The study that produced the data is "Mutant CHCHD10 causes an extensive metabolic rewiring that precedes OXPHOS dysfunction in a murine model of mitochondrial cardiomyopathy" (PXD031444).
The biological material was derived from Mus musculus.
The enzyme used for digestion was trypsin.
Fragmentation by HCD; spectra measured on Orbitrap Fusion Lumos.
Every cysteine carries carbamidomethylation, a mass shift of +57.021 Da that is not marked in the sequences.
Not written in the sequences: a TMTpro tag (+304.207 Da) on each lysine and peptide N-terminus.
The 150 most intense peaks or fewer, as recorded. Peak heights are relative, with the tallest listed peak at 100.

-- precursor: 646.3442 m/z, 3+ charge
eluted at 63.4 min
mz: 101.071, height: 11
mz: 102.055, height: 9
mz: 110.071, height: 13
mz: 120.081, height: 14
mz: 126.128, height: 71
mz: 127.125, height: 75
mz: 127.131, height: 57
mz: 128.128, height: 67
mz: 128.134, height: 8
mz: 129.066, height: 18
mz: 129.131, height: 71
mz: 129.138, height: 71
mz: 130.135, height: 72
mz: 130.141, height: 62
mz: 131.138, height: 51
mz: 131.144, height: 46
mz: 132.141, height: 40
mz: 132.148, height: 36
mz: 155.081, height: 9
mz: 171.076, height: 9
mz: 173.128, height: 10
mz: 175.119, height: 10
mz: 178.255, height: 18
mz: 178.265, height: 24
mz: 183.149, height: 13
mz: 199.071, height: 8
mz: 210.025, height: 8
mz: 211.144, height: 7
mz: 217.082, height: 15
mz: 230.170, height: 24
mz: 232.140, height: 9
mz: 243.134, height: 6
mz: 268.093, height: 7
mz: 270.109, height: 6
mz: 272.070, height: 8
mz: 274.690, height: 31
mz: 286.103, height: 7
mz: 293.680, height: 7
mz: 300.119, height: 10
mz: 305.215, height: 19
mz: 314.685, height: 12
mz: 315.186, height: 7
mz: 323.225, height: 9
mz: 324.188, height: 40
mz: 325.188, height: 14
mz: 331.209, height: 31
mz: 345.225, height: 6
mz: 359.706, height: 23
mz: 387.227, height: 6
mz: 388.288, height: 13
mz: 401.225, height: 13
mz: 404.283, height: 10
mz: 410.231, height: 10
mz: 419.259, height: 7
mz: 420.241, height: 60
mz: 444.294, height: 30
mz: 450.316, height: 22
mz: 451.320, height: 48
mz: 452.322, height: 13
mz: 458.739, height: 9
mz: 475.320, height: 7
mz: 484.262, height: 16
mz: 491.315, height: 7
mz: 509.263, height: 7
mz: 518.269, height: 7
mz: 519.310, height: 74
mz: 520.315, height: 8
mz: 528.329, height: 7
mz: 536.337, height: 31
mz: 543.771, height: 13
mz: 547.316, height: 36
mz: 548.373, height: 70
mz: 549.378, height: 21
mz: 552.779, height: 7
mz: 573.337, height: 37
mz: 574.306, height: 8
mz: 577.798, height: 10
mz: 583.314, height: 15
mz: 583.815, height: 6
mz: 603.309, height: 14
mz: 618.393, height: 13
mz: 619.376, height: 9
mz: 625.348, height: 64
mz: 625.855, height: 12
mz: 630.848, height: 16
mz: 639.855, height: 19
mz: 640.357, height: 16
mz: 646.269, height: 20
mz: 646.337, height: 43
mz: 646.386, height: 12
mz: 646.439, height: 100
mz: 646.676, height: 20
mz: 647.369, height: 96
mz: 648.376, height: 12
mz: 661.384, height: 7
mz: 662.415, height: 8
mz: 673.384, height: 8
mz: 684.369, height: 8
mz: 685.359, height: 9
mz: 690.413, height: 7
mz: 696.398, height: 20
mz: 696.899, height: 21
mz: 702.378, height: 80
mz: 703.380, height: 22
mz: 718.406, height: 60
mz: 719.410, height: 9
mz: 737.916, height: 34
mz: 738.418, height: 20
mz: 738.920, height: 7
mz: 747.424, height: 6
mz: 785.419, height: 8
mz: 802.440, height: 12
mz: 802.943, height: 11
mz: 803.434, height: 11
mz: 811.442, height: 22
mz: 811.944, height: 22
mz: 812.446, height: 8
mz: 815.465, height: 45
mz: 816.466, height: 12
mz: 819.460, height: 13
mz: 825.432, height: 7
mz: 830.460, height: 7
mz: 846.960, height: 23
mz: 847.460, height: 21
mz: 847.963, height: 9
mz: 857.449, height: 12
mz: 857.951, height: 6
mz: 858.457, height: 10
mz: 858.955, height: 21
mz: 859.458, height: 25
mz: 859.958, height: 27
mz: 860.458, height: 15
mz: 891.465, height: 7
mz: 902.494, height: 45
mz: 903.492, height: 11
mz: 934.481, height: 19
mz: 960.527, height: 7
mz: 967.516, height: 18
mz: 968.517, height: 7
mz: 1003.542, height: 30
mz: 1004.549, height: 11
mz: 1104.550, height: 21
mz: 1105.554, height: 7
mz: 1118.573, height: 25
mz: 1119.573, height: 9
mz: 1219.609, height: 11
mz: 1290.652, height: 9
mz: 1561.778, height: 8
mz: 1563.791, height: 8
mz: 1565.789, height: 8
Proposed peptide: DVQATDTSIEELGRV, almost certain, 99%
Modifications: only the fixed ones
Formula: C75[13C]7H138N20[15N]2O31
Calculated mass: 1936.0074 Da
Precursor mass error: +1.7 ppm
Cleavages seen: 12 of 14
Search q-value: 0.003
Protein: Stomatin-like protein 2, mitochondrial (Stoml2, Q99JB2)
Organism: Mus musculus
Neutral mass: 1936.011 Da
Stretches of unproven order: G13-V15
Peaks accounted for:
m/z 101.07: Imm-Q
m/z 102.06: Imm-E
m/z 126.13: reporter ion
m/z 127.13: reporter ion
m/z 127.13: reporter ion
m/z 128.13: reporter ion
m/z 128.13: reporter ion
m/z 129.13: reporter ion
m/z 129.14: reporter ion
m/z 130.14: reporter ion
m/z 130.14: reporter ion
m/z 131.14: reporter ion
m/z 131.14: reporter ion
m/z 132.14: reporter ion
m/z 132.15: reporter ion
m/z 305.22: cleaved tag
m/z 331.21: y3
m/z 420.24: b1
m/z 444.29: y4
m/z 491.32: a2
m/z 519.31: b2
m/z 520.32: b2 13C
m/z 573.34: y5
m/z 619.38: a3
m/z 684.37: y6-H2O
m/z 685.36: y6-NH3
m/z 690.41: a4
m/z 702.38: y6
m/z 703.38: y6 13C
m/z 718.41: b4
m/z 719.41: b4 13C
m/z 815.47: y7
m/z 816.47: y7 13C
m/z 819.46: b5
m/z 902.49: y8
m/z 903.49: y8 13C
m/z 934.48: b6
m/z 1003.54: y9
m/z 1004.55: y9 13C
m/z 1104.55: b8-H2O
m/z 1105.55: b8-H2O 13C
m/z 1118.57: y10
m/z 1119.57: y10 13C
m/z 1219.61: y11
m/z 1290.65: y12